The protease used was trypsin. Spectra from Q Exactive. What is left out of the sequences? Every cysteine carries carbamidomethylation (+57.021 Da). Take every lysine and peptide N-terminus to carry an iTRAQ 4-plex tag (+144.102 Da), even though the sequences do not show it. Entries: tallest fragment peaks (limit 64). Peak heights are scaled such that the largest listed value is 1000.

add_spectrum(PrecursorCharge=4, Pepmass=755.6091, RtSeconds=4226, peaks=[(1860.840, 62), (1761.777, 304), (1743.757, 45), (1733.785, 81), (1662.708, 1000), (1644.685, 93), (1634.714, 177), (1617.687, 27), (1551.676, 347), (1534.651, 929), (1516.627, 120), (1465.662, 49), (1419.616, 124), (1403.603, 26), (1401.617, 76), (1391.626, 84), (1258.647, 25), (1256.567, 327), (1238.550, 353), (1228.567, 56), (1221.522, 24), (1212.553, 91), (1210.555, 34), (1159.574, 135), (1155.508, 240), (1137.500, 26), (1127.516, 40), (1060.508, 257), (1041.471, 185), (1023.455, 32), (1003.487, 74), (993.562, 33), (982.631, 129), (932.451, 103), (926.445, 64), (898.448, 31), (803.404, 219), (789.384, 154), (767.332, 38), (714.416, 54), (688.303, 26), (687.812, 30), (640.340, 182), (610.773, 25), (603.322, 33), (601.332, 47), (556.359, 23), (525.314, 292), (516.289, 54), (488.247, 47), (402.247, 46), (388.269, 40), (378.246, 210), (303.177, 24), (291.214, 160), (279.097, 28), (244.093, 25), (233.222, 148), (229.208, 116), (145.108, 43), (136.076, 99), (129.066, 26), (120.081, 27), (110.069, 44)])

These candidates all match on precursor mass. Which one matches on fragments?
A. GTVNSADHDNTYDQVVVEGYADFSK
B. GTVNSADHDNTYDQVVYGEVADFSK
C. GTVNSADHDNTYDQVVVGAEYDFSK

(C)
For the b and y ions, the match counts are 21 for A, 20 for B and 24 for C.

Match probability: 0.99
Peak assignments:
- 110.069: immonium H
- 120.081: immonium F
- 129.066: internal GA
- 136.076: immonium Y
- 145.108: cleaved tag
- 244.093: internal DQ
- 279.097: internal YD
- 291.214: y1
- 303.177: b2
- 378.246: y2
- 402.247: b3
- 516.289: b4
- 525.314: y3
- 603.322: b5
- 640.340: y4
- 789.384: b7
- 803.404: y5
- 898.448: a8
- 926.445: b8
- 932.451: y6
- 1003.487: y7
- 1023.455: b9-H2O
- 1041.471: b9
- 1060.508: y8
- 1127.516: a10
- 1137.500: b10-H2O
- 1155.508: b10
- 1159.574: y9
- 1228.567: a11
- 1238.550: b11-H2O
- 1256.567: b11
- 1258.647: y10
- 1391.626: a12
- 1401.617: b12-H2O
- 1419.616: b12
- 1516.627: b13-H2O
- 1534.651: b13
- 1634.714: a14
- 1644.685: b14-H2O
- 1662.708: b14
- 1733.785: a15
- 1743.757: b15-H2O
- 1761.777: b15
- 1860.840: b16